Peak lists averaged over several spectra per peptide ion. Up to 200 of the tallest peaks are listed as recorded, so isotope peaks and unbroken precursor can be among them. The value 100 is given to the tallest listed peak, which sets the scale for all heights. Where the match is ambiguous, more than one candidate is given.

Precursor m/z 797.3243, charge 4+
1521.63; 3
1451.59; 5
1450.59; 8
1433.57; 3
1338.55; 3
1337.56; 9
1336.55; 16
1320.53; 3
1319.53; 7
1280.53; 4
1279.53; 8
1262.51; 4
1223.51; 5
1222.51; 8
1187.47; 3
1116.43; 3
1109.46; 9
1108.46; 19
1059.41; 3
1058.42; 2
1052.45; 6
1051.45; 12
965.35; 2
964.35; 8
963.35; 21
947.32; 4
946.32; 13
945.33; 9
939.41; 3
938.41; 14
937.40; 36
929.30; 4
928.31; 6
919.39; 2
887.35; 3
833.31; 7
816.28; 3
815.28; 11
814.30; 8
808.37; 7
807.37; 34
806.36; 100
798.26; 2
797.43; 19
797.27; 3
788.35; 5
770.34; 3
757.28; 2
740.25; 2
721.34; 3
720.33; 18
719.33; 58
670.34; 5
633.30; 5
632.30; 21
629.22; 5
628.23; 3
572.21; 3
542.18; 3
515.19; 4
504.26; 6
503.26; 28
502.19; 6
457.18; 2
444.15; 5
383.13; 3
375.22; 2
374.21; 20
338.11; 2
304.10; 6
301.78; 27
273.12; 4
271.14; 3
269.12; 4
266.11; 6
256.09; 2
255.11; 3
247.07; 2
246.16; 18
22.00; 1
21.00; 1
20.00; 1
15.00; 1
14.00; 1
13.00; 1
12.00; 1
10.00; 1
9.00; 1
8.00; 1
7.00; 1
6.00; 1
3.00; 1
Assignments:
| m/z | ion |
|---|---|
| 246.16 | y2 |
| 374.21 | y3 |
| 503.26 | y4 |
| 632.30 | y5 |
| 719.33 | y6 |
| 806.36 | y7 |
| 937.40 | y8 |
| 1051.45 | y9 |
| 1108.46 | y10 |
| 1222.51 | y11 |
| 1279.53 | y12 |
| 1336.55 | y13 |
| 1450.59 | y14 |
| 1521.63 | y15 |
| 273.12 | b3 |
| 502.19 | b5 |
| 963.35 | b10 |
| 788.35 | y7-H2O |
| 919.39 | y8-H2O |
| 1262.51 | y12-NH3 |
| 1319.53 | y13-NH3 |
| 1433.57 | y14-NH3 |
| 255.11 | b3-H2O |
| 256.09 | b3-NH3 |
| 542.18 | b6-NH3 |
| 628.23 | b7-H2O |
| 757.28 | b8-H2O |
| 814.30 | b9-H2O |
| 815.28 | b9-NH3 |
| 945.33 | b10-H2O |
| 946.32 | b10-NH3 |
| 1058.42 | b11-H2O |
| 1059.41 | b11-NH3 |
| 1116.43 | b12-NH3 |
| 1187.47 | b13-NH3 |
| 247.07 | int MD |
| 304.10 | int GMD |
| 375.22 | y3 M+1 |
| 504.26 | y4 M+1 |
| 633.30 | y5 M+1 |
| 720.33 | y6 M+1 |
| 721.34 | y6 M+2 |
| 807.37 | y7 M+1 |
| 808.37 | y7 M+2 |
| 816.28 | b9-NH3 M+1 |
| 938.41 | y8 M+1 |
| 939.41 | y8 M+2 |
| 947.32 | b10-NH3 M+1 |
| 964.35 | b10 M+1 |
| 965.35 | b10 M+2 |
| 1052.45 | y9 M+1 |
| 1109.46 | y10 M+1 |
| 1223.51 | y11 M+1 |
| 1280.53 | y12 M+1 |
| 1320.53 | y13-NH3 M+1 |
| 1337.56 | y13 M+1 |
| 1338.55 | y13 M+2 |
| 1451.59 | y14 M+1 |
Possible sequences:
1. NASNDGSEGMLGAGTGMDANGGNGNMSSEEQAR [99%]
Chemical formula: C119H192N42O55S3
Intensity explained: 84%
Organism: Escherichia coli

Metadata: Sample organism: Escherichia coli. Fragmentation was done with HCD.